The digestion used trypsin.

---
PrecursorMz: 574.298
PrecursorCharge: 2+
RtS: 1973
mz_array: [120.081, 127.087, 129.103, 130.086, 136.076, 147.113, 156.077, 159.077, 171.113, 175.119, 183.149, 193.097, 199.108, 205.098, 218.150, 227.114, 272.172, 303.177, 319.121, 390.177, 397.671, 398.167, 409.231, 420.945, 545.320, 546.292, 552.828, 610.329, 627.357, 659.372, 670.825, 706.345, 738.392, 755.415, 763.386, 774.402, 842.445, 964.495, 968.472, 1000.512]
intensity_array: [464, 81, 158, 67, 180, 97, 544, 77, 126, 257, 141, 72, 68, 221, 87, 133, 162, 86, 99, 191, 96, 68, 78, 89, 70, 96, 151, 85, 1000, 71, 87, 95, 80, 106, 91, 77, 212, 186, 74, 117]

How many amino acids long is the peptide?
10 amino acid residues.

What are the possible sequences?
FGTSQPNIQR (prob. 99%)

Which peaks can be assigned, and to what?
{"627.357": "y5", "120.081": "F immonium", "175.119": "y1", "205.098": "b2", "842.445": "y7", "1000.512": "y9", "755.415": "y6", "303.177": "y2", "610.329": "y5-NH3", "738.392": "y6-NH3", "159.077": "int GT"}

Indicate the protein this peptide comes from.
Multifunctional fusion protein (secD, A0A918PQD5, Echinicola pacifica), residues 198 to 207; the same sequence is also encoded elsewhere (other genes: 1).